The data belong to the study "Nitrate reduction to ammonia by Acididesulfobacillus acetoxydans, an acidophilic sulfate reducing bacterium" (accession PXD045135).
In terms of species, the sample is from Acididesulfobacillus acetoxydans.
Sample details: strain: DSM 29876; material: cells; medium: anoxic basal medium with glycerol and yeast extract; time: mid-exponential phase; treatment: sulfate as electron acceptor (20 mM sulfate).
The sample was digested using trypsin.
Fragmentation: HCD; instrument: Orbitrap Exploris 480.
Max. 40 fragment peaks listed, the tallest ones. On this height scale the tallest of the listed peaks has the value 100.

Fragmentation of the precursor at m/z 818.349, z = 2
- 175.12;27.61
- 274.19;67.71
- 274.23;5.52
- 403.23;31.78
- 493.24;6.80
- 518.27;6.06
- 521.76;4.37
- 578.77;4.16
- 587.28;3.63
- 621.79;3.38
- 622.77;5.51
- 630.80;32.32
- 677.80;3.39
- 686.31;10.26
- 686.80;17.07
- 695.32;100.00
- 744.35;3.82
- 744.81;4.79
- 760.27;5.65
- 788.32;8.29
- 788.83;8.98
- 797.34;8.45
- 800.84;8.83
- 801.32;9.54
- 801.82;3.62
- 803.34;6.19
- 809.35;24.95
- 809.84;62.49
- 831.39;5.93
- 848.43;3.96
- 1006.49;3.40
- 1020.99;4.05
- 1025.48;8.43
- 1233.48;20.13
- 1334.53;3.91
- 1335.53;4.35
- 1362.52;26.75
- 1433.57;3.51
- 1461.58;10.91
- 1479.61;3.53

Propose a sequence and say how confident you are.
MDESMGHSSRDEVR
Est. probability: 0.99
Other possibilities: nothing close

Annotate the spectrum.
175.12 = y1, 274.19 = y2, 403.23 = y3, 518.27 = y4, 848.43 = y7, 493.24 = y8 2+, 521.76 = y9 2+, 587.28 = y10 2+, 630.80 = y11 2+, 695.32 = y12 2+, 1233.48 = b11, 1362.52 = b12, 1461.58 = b13, 1025.48 = y9-NH3, 578.77 = y10-NH3 2+, 621.79 = y11-H2O 2+, 686.31 = y12-H2O 2+, 686.80 = y12-NH3 2+, 809.35 = p-H2O 2+, 809.84 = p-NH3 2+

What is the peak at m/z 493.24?
Peak at m/z 493.24, assigned y8 2+: the last 8 residues (HSSRDEVR), charge 2+.